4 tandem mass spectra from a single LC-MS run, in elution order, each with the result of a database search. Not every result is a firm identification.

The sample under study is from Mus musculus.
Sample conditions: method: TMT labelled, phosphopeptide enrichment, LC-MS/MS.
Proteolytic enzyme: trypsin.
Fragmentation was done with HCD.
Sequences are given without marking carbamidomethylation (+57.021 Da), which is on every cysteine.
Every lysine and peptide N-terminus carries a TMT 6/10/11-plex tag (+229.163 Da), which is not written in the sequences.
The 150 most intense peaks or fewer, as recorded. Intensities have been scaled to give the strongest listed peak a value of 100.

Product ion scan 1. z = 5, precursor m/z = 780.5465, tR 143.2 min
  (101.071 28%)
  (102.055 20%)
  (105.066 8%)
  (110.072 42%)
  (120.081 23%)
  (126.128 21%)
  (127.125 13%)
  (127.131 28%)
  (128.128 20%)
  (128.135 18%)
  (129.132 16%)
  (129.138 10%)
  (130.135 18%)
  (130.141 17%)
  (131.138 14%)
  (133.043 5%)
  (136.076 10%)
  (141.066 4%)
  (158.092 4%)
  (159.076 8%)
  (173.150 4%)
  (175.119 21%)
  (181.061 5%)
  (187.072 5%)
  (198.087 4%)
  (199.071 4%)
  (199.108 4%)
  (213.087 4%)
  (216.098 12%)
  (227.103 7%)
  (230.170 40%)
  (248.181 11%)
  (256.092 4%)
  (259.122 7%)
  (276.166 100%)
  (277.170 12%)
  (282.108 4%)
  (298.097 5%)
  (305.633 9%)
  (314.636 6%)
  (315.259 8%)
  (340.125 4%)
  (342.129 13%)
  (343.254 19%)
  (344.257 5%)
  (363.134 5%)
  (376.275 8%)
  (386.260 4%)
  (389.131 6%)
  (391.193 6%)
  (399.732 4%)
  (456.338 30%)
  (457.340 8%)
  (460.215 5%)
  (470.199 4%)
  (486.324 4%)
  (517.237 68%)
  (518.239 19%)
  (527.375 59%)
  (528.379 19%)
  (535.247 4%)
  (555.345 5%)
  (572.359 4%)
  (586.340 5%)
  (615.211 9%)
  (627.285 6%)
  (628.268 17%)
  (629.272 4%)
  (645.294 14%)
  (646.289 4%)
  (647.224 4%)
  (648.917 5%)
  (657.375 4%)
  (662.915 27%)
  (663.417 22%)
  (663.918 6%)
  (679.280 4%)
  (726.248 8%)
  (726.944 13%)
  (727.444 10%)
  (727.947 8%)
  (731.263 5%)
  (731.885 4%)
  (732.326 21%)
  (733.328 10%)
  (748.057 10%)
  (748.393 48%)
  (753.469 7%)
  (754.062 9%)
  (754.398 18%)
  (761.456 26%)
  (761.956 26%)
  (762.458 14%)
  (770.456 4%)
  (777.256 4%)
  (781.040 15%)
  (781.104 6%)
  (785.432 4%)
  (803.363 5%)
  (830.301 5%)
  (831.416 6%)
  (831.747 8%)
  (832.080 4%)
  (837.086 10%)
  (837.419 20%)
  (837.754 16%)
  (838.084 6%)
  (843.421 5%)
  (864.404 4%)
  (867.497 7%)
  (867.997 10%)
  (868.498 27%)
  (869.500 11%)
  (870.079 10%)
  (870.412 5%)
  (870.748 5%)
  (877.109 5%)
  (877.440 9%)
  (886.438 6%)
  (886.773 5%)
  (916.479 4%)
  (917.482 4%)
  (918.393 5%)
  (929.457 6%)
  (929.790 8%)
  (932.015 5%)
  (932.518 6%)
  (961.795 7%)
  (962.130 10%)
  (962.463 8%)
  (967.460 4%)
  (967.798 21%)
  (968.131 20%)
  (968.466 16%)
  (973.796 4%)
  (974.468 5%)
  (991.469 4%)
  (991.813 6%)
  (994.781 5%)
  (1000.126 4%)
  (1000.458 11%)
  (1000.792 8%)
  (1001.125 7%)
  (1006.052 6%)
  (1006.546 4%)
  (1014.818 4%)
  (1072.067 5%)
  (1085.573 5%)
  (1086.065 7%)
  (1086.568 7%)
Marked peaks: 175.12: y1, 276.17: y2, 391.19: y3, 615.21: y5, 830.30: y7, 343.25: b1, 456.34: b2, 527.38: b3, 753.47: b5, 868.50: b6, 662.92: b8^2, 726.94: b9^2, 916.48: b12^2, 1000.13: b21^3, 158.09: y1-NH3, 460.22: y4-H3PO4, 517.24: y5-H3PO4, 259.12: y5-H3PO4^2, 645.29: y6-H3PO4, 726.25: y6-NH3, 363.13: y6-H2O^2, 732.33: y7-H3PO4, 803.36: y8-H3PO4, 918.39: y9-H3PO4, 761.46: b10-H3PO4^2, 867.50: b12-H3PO4^2, 932.02: b13-H3PO4^2, 1085.57: b15-H3PO4^2, 315.26: a1, 141.07: int(AS-H2O), 159.08: int(AS), 187.07: int(DA), 198.09: int(SQ-H2O), 199.11: int(PE-CO), 213.09: int(PD), 216.10: int(SQ), 227.10: int(PE), 298.10: int(CH), 340.13: int(HSD), 342.13: int(PED), 486.32: int(KQ), 572.36: int(DVK), 101.07: Imm-Q, 102.06: Imm-E, 110.07: Imm-H, 120.08: Imm-F, 133.04: Imm-C(cam), 230.17: intact tag, 126.13: reporter ion, 127.13: reporter ion, 127.13: reporter ion, 128.13: reporter ion, 128.14: reporter ion, 129.13: reporter ion, 129.14: reporter ion, 130.14: reporter ion, 130.14: reporter ion, 131.14: reporter ion, 277.17: y2 13C, 344.26: b1 13C, 457.34: b2 13C, 518.24: y5-H3PO4 13C, 528.38: b3 13C, 663.42: b8^2 13C, 663.92: b8^2 13C2, 727.44: b9^2 13C, 727.95: b9^2 13C2, 733.33: y7-H3PO4 13C, 761.96: b10-H3PO4^2 13C, 762.46: b10-H3PO4^2 13C2, 868.00: b12-H3PO4^2 13C, 869.50: b6 13C, 932.52: b13-H3PO4^2 13C, 1000.46: b21^3 13C, 1000.79: b21^3 13C2, 1001.13: b21^3 13C3
Call: LLAPEDVKQS(+79.97)PDEFCHSDFEDASQGS(+79.97)DTR (99%)
Formula: C153[13C]8H248N40[15N]2O64P2S; Precursor mass error: +2.9 ppm; Protein's organism: Mus musculus

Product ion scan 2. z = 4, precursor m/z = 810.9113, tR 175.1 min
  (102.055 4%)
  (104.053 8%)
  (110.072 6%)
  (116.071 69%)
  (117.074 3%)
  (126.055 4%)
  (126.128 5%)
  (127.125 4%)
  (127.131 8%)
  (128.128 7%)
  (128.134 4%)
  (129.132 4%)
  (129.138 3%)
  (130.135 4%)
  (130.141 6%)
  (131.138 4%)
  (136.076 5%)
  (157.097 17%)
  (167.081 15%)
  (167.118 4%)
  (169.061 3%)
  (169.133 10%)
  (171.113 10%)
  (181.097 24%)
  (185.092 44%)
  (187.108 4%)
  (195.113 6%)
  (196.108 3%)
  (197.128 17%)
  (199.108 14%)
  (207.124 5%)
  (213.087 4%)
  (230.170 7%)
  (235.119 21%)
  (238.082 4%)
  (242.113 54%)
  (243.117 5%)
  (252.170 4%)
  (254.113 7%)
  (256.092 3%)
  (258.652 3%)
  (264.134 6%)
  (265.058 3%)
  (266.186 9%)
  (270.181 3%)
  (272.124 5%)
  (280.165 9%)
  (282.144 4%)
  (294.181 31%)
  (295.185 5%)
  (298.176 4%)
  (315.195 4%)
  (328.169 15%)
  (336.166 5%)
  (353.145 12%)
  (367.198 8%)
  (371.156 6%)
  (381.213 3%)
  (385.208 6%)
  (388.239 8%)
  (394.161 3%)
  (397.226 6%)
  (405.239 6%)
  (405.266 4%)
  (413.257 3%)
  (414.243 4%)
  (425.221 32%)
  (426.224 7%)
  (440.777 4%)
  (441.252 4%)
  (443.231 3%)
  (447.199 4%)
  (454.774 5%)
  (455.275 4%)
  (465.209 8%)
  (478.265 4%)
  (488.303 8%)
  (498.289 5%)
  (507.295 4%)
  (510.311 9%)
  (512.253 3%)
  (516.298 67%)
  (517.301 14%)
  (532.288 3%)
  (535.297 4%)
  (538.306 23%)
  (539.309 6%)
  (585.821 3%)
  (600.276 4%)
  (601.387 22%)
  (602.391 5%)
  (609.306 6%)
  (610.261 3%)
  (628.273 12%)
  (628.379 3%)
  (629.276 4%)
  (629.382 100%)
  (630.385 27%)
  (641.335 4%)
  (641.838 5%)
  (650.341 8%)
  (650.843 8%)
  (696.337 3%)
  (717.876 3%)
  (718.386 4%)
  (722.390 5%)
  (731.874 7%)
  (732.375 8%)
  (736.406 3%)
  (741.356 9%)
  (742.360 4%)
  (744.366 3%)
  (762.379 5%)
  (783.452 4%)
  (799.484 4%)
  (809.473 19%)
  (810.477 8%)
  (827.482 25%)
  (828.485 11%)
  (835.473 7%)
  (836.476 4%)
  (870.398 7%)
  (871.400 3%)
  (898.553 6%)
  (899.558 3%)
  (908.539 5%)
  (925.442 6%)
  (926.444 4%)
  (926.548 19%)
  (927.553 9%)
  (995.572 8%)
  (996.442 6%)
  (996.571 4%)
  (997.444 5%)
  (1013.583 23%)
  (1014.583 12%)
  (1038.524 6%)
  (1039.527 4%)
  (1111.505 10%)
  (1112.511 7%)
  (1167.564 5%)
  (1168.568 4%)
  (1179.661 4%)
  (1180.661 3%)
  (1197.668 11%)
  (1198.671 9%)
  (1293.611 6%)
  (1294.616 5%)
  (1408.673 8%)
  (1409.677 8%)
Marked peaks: 116.07: y1, 388.24: b2, 516.30: b3, 629.38: b4, 827.48: b6, 926.55: b7, 1013.58: b8, 1197.67: b10, 185.09: y2-H3PO4, 265.06: y2-H2O, 242.11: y3-H3PO4, 371.16: y4-H3PO4, 1111.51: y10-H3PO4, 1408.67: y13-H3PO4, 498.29: b3-H2O, 908.54: b7-H2O, 995.57: b8-H2O, 1179.66: b10-H2O, 488.30: a3, 601.39: a4, 799.48: a6, 898.55: a7, 167.12: int(PP-CO), 169.13: int(PV-CO), 171.11: int(PT-CO), 181.10: int(PT-H2O), 187.11: int(VS), 195.11: int(PP), 197.13: int(PV), 199.11: int(PT), 207.12: int(PH-CO), 235.12: int(PH), 254.11: int(SPS-H2O), 264.13: int(PSP-H2O), 272.12: int(SPS), 280.17: int(PTV-H2O), 282.14: int(PSP), 294.18: int(PPV), 298.18: int(PTV), 328.17: int(PVM), 336.17: int(PHT), 381.21: int(SPPV), 385.21: int(PTVS), 394.16: int(TEY), 425.22: int(PPVM), 441.25: int(PVMI), 443.23: int(MIPT), 465.21: int(PHTE), 478.27: int(PSPPV), 532.29: int(PTVPH), 538.31: int(PPVMI), 609.31: int(PSPPVM), 628.27: int(PHTEY), 741.36: int(PHTEYI), 102.06: Imm-E, 104.05: Imm-M, 110.07: Imm-H, 136.08: Imm-Y, 230.17: intact tag, 126.13: reporter ion, 127.13: reporter ion, 127.13: reporter ion, 128.13: reporter ion, 128.13: reporter ion, 129.13: reporter ion, 129.14: reporter ion, 130.14: reporter ion, 130.14: reporter ion, 131.14: reporter ion, 117.07: y1 13C, 243.12: y3-H3PO4 13C, 295.19: int(PPV) 13C, 426.22: int(PPVM) 13C, 517.30: b3 13C, 539.31: int(PPVMI) 13C, 602.39: a4 13C, 629.28: int(PHTEY) 13C, 630.39: b4 13C, 742.36: int(PHTEYI) 13C, 828.49: b6 13C, 899.56: a7 13C, 927.55: b7 13C, 996.57: b8-H2O 13C, 1014.58: b8 13C, 1112.51: y10-H3PO4 13C, 1180.66: b10-H2O 13C, 1198.67: b10 13C, 1409.68: y13-H3PO4 13C
Call: GTQLPTVSPSPPVMIPTVPHTEYIEGS(+79.97)P (95%)
Formula: C140[13C]4H228N32[15N]O47PS; Precursor mass error: +4.1 ppm; Protein's organism: Mus musculus

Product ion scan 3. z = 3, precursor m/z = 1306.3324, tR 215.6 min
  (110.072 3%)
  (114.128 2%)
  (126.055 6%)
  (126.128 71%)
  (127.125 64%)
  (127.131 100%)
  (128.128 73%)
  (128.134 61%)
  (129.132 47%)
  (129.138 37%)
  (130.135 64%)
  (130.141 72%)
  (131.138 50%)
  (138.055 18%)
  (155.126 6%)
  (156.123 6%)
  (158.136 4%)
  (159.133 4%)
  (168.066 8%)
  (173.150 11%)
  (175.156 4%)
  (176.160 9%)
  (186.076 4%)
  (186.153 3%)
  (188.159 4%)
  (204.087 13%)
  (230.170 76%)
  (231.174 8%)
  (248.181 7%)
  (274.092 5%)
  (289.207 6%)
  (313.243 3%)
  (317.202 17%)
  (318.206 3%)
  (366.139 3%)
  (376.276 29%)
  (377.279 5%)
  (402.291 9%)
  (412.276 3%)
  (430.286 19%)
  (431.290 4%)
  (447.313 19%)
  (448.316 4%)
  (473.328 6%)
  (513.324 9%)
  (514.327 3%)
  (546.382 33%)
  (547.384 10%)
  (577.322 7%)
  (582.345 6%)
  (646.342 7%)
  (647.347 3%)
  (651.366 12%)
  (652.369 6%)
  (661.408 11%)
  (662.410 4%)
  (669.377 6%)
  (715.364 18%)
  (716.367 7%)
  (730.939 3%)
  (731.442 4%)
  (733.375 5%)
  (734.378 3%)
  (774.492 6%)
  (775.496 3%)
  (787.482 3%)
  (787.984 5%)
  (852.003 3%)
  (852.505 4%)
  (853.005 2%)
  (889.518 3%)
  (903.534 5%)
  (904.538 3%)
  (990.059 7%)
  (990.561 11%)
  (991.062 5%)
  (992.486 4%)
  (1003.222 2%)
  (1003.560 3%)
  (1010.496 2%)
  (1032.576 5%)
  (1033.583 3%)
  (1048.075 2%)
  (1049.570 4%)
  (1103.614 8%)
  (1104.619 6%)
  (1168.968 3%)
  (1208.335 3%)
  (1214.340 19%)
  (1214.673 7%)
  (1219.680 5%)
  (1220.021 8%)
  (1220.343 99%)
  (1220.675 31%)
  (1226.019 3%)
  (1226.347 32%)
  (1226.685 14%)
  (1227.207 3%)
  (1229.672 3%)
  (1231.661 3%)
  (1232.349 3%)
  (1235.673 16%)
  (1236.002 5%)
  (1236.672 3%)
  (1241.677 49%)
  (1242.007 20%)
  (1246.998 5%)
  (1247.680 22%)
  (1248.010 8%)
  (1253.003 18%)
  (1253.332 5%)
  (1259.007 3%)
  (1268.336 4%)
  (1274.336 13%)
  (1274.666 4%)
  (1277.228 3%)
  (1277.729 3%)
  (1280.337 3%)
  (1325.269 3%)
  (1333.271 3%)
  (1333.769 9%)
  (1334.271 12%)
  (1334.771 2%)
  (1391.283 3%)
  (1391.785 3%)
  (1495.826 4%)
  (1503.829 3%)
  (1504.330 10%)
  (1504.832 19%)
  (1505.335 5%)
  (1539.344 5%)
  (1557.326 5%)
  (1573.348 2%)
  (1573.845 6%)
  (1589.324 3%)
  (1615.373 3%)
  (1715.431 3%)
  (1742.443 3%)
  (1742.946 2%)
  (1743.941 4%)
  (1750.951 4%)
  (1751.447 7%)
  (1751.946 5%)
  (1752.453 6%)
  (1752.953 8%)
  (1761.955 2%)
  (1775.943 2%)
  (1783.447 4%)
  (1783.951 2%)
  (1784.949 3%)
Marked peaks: 376.28: y1, 447.31: y2, 546.38: y3, 661.41: y4, 774.49: y5, 903.53: y6, 1032.58: y7, 1103.61: y8, 730.94: y9^2, 787.48: y10^2, 852.00: y11^2, 990.06: y13^2, 1333.27: y17^2, 1503.83: y20^2, 317.20: b1, 430.29: b2, 577.32: b3, 412.28: b2-H2O, 513.32: b3-CH4SO, 646.34: b4-H3PO4, 289.21: a1, 402.29: a2, 230.17: intact tag, 126.13: reporter ion, 127.13: reporter ion, 127.13: reporter ion, 128.13: reporter ion, 128.13: reporter ion, 129.13: reporter ion, 129.14: reporter ion, 130.14: reporter ion, 130.14: reporter ion, 131.14: reporter ion, 231.17: intact tag 13C, 318.21: b1 13C, 377.28: y1 13C, 431.29: b2 13C, 448.32: y2 13C, 514.33: b3-CH4SO 13C, 547.38: y3 13C, 647.35: b4-H3PO4 13C, 662.41: y4 13C, 731.44: y9^2 13C, 775.50: y5 13C, 787.98: y10^2 13C, 852.51: y11^2 13C, 853.01: y11^2 13C2, 904.54: y6 13C, 990.56: y13^2 13C, 991.06: y13^2 13C2, 1033.58: y7 13C, 1104.62: y8 13C
Call: SLM(+15.99)S(+79.97)S(+79.97)PEDLTKDFEELKAEEIDVAK (75%); alternatively SLM(+15.99)SS(+79.97)PEDLT(+79.97)KDFEELKAEEIDVAK (10%); alternatively SLM(+15.99)S(+79.97)SPEDLT(+79.97)KDFEELKAEEIDVAK (10%)
The site of the modification is ambiguous.
Protein's organism: Mus musculus

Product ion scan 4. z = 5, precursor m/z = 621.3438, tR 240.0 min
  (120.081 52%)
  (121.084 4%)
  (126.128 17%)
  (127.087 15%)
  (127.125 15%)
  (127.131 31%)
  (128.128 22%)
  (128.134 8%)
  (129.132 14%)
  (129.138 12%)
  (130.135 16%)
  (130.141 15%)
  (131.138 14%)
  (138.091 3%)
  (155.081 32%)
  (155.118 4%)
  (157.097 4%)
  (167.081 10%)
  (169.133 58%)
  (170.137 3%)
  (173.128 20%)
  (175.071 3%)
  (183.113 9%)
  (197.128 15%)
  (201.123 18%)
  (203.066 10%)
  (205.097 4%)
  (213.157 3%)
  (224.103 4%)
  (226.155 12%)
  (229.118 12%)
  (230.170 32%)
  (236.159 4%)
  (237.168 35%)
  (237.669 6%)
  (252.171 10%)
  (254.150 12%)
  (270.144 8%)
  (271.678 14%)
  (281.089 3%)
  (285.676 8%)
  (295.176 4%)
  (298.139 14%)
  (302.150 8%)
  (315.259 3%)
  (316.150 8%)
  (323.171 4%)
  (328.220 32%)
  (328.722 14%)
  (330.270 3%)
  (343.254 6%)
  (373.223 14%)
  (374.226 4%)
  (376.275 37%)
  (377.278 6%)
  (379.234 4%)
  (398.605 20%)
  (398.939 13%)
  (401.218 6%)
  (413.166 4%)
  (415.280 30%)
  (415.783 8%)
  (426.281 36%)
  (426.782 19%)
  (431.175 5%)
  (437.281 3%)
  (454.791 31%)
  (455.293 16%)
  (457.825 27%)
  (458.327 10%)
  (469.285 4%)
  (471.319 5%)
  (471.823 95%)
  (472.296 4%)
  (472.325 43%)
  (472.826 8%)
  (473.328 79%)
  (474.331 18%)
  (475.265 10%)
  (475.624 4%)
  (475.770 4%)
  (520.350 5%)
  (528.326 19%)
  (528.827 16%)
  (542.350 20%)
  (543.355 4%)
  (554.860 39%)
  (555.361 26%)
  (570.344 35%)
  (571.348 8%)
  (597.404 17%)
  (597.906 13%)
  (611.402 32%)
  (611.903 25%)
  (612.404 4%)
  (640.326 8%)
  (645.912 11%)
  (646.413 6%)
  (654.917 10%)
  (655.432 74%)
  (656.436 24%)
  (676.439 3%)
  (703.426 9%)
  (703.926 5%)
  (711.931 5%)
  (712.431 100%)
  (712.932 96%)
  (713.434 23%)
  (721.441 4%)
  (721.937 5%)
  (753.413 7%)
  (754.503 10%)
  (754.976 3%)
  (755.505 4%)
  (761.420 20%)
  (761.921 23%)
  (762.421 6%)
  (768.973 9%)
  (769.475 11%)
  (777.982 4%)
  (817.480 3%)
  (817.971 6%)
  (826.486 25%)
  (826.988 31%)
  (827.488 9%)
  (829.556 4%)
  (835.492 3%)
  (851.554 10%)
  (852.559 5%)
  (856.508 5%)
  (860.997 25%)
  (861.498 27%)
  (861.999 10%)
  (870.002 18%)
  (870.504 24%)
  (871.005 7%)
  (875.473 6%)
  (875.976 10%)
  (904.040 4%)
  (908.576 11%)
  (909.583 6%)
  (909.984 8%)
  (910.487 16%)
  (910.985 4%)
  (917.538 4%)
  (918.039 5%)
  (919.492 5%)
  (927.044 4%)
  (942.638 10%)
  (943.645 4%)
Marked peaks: 376.28: y1, 473.33: y2, 237.17: y2^2, 640.33: y3, 753.41: y4, 475.27: y6^2, 343.25: b1, 472.30: b2, 829.56: b3, 415.28: b3^2, 942.64: b4, 471.82: b4^2, 520.35: b5^2, 761.42: b9^2, 875.47: b11^2, 542.35: y3-H3PO4, 271.68: y3-H3PO4^2, 655.43: y4-H3PO4, 328.22: y4-H3PO4^2, 754.50: y5-H3PO4, 851.55: y6-H3PO4, 426.28: y6-H3PO4^2, 908.58: y7-H3PO4, 454.79: y7-H3PO4^2, 528.33: y8-H3PO4^2, 554.86: b6-H3PO4^2, 611.40: b7-H3PO4^2, 654.92: b8-H3PO4^2, 712.43: b9-H3PO4^2, 768.97: b10-H3PO4^2, 826.49: b11-H3PO4^2, 870.00: b12-H3PO4^2, 909.98: b12-H2O^2, 315.26: a1, 127.09: int(GP-CO), 155.08: int(GP), 169.13: int(PV-CO), 173.13: int(IS-CO), 175.07: int(SD-CO), 183.11: int(IS-H2O), 197.13: int(PV), 201.12: int(IS), 203.07: int(SD), 205.10: int(FG), 229.12: int(DL), 254.15: int(GPV), 281.09: int(S(+79.97)I), 298.14: int(ISD-H2O), 302.15: int(FGP), 316.15: int(ISD), 401.22: int(FGPV), 431.18: int(SDLD), 120.08: Imm-F, 230.17: intact tag, 126.13: reporter ion, 127.13: reporter ion, 127.13: reporter ion, 128.13: reporter ion, 128.13: reporter ion, 129.13: reporter ion, 129.14: reporter ion, 130.14: reporter ion, 130.14: reporter ion, 131.14: reporter ion, 121.08: Imm-F 13C, 170.14: int(PV-CO) 13C, 237.67: y2^2 13C, 328.72: y4-H3PO4^2 13C, 377.28: y1 13C, 415.78: b3^2 13C, 426.78: y6-H3PO4^2 13C, 455.29: y7-H3PO4^2 13C, 472.33: b4^2 13C, 472.83: b4^2 13C2, 474.33: y2 13C, 475.77: y6^2 13C, 528.83: y8-H3PO4^2 13C, 543.36: y3-H3PO4 13C, 555.36: b6-H3PO4^2 13C, 611.90: b7-H3PO4^2 13C, 612.40: b7-H3PO4^2 13C2, 656.44: y4-H3PO4 13C, 712.93: b9-H3PO4^2 13C, 713.43: b9-H3PO4^2 13C2, 755.51: y5-H3PO4 13C, 761.92: b9^2 13C, 762.42: b9^2 13C2, 769.48: b10-H3PO4^2 13C, 826.99: b11-H3PO4^2 13C, 827.49: b11-H3PO4^2 13C2, 852.56: y6-H3PO4 13C, 870.50: b12-H3PO4^2 13C, 871.01: b12-H3PO4^2 13C2, 875.98: b11^2 13C, 909.58: y7-H3PO4 13C, 910.49: b12-H2O^2 13C, 910.99: b12-H2O^2 13C2, 943.65: b4 13C
Call: IEKLPS(+79.97)ISDLDSIFGPVLS(+79.97)PK (99%)
Formula: C128[13C]12H233N26[15N]3O44P2; Precursor mass error: +4.9 ppm; Protein's organism: Mus musculus